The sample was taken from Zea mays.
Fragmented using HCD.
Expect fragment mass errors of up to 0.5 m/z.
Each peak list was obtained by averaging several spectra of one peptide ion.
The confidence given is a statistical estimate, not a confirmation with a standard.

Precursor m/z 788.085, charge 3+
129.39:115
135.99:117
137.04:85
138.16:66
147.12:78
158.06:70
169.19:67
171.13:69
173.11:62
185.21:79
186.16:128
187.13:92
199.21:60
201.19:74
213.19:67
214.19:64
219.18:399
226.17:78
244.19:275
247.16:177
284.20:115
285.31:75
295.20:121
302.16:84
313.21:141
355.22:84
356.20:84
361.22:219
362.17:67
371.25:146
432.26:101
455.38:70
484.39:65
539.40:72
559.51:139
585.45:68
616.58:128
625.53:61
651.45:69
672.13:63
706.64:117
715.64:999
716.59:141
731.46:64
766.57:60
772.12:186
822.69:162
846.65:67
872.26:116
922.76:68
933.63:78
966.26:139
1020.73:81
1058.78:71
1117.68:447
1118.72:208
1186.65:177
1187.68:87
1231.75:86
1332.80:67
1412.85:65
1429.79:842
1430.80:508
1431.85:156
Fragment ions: 715.64 y13++ or b14++, 1429.79 y13 or b14, 1117.68 y10, 219.18 a2, 244.19 y2, 361.22 b3, 1118.72 y10 M+1, 772.12 y14++, 247.16 b2, 822.69 y15++, 559.51 y10++, 966.26 y18++, 616.58 y11++, 706.64 b14-H2O++ or y13-H2O++, 872.26 y16++, 432.26 b4, 1231.75 y11, 355.22 y3-H2O, 1020.73 y9, 147.12 y1, 226.17 y2-H2O, 1058.78 y20++, 922.76 y17++, 1332.80 y12, 846.65 y7, 362.17 b3 M+1, 672.13 b13++
Peptide: FVNASTVTIPTNPSSGFRIEPK
Match confidence: high
Other possibilities: none found
Mods: none; Formula: C106H168N28O33; Monoisotopic mass: 2361.2329 Da; Backbone bonds with an ion: 14 of 21; Protein match: Methionine S-methyltransferase (MMT1, Q8W519); Protein positions: 802-823; Species: Zea mays; Order not shown by the fragments: F1-V2, I9-P10, G16-E20